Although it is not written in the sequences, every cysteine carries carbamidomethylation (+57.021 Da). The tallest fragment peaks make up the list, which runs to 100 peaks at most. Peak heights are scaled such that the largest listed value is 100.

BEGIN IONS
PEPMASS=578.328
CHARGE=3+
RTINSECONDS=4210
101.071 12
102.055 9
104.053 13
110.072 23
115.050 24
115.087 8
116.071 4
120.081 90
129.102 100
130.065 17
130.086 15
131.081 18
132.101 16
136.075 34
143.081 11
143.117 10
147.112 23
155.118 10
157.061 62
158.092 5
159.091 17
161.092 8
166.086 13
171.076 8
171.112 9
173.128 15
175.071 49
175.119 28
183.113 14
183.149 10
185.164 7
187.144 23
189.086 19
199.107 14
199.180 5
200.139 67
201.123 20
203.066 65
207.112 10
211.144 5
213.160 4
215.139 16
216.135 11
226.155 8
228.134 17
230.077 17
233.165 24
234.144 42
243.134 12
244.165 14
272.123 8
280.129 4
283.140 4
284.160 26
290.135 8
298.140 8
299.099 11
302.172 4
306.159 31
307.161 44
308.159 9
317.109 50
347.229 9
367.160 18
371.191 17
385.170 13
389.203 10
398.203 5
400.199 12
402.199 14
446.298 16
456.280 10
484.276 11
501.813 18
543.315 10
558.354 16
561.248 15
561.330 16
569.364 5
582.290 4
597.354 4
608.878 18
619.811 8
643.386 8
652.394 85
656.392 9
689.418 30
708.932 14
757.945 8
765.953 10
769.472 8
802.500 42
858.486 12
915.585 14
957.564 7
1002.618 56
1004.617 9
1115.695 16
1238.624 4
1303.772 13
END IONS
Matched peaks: [(129.102, "y1-H2O+"), (130.086, "y1-NH3+"), (147.112, "y1+"), (175.071, "a2+"), (203.066, "b2+"), (215.139, "y4-NH3++"), (216.135, "y2-H2O+"), (234.144, "y2+"), (284.160, "int(IST-H2O)"), (299.099, "b3-H2O+"), (302.172, "int(IST)"), (317.109, "b3+"), (347.229, "y3+"), (389.203, "int(STIS)"), (446.298, "y4+"), (456.280, "int(LKDV)"), (501.813, "y9++"), (543.315, "y5-H2O+"), (558.354, "y10++"), (608.878, "y11++"), (643.386, "y12-H2O++"), (652.394, "y12++"), (689.418, "y6+"), (708.932, "y13++"), (765.953, "y14++"), (802.500, "y7+"), (915.585, "y8+"), (1002.618, "y9+"), (1115.695, "y10+"), (1303.772, "y12+")]
Rank 1: SDNISTISILKDVLSK
Conf.: firm
Molecular formula: C75H133N19O27 | Calculated mass: 1731.9618 Da

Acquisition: Taxonomy: Homo sapiens. Sample conditions: material: ejaculated spermatozoa. Proteolysis was carried out with trypsin. Fragmentation was carried out by HCD.